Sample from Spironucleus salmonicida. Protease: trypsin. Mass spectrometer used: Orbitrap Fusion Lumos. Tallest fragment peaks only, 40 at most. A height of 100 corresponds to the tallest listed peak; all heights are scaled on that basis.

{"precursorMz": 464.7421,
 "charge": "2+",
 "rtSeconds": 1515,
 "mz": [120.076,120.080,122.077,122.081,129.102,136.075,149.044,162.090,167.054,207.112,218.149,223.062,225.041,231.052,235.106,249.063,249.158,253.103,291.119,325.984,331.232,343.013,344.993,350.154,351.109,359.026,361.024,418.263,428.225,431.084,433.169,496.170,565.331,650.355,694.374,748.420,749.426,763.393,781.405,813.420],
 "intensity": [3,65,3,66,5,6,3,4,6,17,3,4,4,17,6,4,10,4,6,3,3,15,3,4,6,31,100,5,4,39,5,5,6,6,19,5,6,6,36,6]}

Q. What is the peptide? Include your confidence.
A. FSEFSLAK (prob. 99%)

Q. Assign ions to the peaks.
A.
  120.080 imm(F)
  129.102 y1-H2O
  207.112 a2
  218.149 y2
  235.106 b2
  331.232 y3
  418.263 y4
  565.331 y5
  694.374 y6
  763.393 y7-H2O
  781.405 y7

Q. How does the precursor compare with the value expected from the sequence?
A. Theory gives m/z 464.7424; the error is then -0.6 ppm.

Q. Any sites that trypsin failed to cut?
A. None were missed.

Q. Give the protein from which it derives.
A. Uncharacterized protein (SS50377_15364, V6LVC1), residues 559 to 566.